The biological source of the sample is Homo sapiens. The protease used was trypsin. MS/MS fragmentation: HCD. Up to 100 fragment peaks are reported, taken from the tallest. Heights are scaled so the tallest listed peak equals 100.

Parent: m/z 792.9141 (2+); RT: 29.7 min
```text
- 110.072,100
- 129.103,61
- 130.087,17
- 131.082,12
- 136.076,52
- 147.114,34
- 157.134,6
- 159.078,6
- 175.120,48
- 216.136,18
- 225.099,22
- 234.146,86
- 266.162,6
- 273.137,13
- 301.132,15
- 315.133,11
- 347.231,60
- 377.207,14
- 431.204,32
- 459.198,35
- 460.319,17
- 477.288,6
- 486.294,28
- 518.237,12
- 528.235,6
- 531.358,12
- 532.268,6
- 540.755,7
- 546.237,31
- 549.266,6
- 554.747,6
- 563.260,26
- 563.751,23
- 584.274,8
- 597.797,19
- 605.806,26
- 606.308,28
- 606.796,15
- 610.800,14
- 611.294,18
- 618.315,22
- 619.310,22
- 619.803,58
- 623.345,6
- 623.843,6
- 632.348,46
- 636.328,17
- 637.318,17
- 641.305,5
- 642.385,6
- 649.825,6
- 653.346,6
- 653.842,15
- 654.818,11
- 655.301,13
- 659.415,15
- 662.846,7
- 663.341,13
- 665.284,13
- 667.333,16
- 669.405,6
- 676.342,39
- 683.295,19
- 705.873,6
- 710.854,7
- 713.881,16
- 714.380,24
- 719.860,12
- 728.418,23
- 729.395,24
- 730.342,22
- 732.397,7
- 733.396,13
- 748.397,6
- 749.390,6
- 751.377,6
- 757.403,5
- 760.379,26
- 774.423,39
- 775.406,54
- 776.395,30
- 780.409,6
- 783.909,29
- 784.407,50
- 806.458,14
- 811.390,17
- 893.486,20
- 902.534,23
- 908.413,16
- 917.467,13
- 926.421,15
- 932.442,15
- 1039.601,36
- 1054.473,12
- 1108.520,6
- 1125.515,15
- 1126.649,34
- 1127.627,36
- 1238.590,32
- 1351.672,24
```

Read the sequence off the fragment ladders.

Taking the precursor at m/z 792.9141 with its charge of 2+, we get a neutral mass of 1583.814 Da.

y series, read from the C-terminus, beginning at water plus a proton (19.018):
y1 147.114: +128.096 = K
y2 234.146: +87.032 = S
y3 347.231: +113.085 = L/I
y4 460.319: +113.088 = L/I
y5 531.358: +71.039 = A
y6 659.415: +128.057 = Q
y8 902.534: +243.119 = maybe D + K, or G + W, or R + S; order not shown
y9 1039.601: +137.067 = H
y10 1126.649: +87.048 = S
End of the y ladder to MH+: 458.17 = a stretch of undetermined residues

b ions: N-terminus first, starting mass one proton (1.007):
b2 159.078: +158.071 = maybe A + S, or G + T; order not shown
b4 459.198: +300.120 = maybe H + Y, or N + W; order not shown
b5 546.237: +87.039 = S
b6 683.295: +137.058 = H
b7 811.390: +128.095 = K
b8 926.421: +115.031 = D
b9 1054.473: +128.052 = Q
b10 1125.515: +71.042 = A
b11 1238.590: +113.075 = L/I
b12 1351.672: +113.082 = L/I
Final b -> MH+ less water: 215.14 = maybe K + S; order not shown

The steps fix [158.071][300.120]SHKDQALLSK, where a mass stands for residues that they leave open. Leu and Ile weigh the same, so both are written L.

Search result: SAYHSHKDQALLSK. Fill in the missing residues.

158.071: SA, 158.069 by calculation
300.120: YH, 300.122 by calculation
Its calculated mass is 1583.806 Da, and the precursor gives 1583.814.

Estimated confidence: 0.99
Fragment ions: 147.114: y1; 234.146: y2; 347.231: y3; 460.319: y4; 531.358: y5; 659.415: y6; 902.534: y8; 1039.601: y9; 1126.649: y10; 632.348: y11++; 713.881: y12++; 749.390: y13++; 159.078: b2; 459.198: b4; 546.237: b5; 683.295: b6; 811.390: b7; 926.421: b8; 1054.473: b9; 1125.515: b10; 563.260: b10++; 1238.590: b11; 619.803: b11++; 1351.672: b12; 676.342: b12++; 719.860: b13++; 129.103: y1-H2O; 130.087: y1-NH3; 216.136: y2-H2O; 642.385: y6-NH3; 757.403: y7-NH3; 623.345: y11-H2O++; 623.843: y11-NH3++; 665.284: b6-H2O; 908.413: b8-H2O; 554.747: b10-NH3++; 610.800: b11-H2O++; 611.294: b11-NH3++; 667.333: b12-H2O++; 710.854: b13-H2O++; 131.082: a2; 431.204: a4; 518.237: a5; 655.301: a6; 783.909: precursor-H2O++; 784.407: precursor-NH3++; 225.099: internal HS; 266.162: internal HK; 273.137: internal YH-CO; 301.132: internal YH; 315.133: internal DQA; 110.072: Imm-H; 136.076: Imm-Y; 714.380: y12++ iso1